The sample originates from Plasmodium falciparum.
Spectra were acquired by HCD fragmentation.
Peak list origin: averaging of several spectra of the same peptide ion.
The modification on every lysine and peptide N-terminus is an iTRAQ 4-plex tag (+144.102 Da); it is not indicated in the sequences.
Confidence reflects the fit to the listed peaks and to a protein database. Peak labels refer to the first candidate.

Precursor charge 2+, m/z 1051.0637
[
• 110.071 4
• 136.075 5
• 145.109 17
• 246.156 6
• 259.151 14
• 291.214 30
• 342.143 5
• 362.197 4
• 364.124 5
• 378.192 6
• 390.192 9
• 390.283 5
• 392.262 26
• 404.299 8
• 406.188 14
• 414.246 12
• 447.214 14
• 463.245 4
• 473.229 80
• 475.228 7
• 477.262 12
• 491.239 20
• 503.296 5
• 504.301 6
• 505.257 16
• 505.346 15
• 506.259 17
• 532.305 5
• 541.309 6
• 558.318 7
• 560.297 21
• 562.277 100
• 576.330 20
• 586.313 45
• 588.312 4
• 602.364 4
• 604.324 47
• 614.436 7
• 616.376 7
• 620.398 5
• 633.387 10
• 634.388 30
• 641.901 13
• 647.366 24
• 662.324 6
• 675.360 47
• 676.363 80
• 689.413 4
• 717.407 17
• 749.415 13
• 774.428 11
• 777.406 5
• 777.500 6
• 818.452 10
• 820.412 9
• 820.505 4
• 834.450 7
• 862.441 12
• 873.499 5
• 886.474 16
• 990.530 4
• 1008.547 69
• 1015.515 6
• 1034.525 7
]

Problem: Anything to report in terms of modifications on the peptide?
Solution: Negative.

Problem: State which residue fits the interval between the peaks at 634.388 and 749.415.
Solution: The gap comes to 115.027. The residue that fits is aspartate (D), residue mass 115.027.

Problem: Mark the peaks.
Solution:
291.214	y_1
392.262	y_2
505.346	y_3
634.388	y_4
749.415	y_5
886.474	y_6
1015.515	y_7
259.151	b_1
390.192	b_2
491.239	b_3
604.324	b_4
717.407	b_5
774.428	b_6
873.499	b_7
616.376	y_4-H2O
473.229	b_3-H2O
586.313	b_4-H2O
362.197	a_2
463.245	a_3
576.330	a_4
689.413	a_5
110.071	H immonium
145.109	cleaved tag

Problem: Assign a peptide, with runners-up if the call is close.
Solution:
1. NMTLIGVNVEHDELTK (0.99)

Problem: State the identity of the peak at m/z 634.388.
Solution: The m/z 634.388 peak is y_4, meaning the last 4 residues (ELTK), charge 1+.

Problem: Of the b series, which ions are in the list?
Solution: b1, b2, b3, b4, b5, b6 and b7.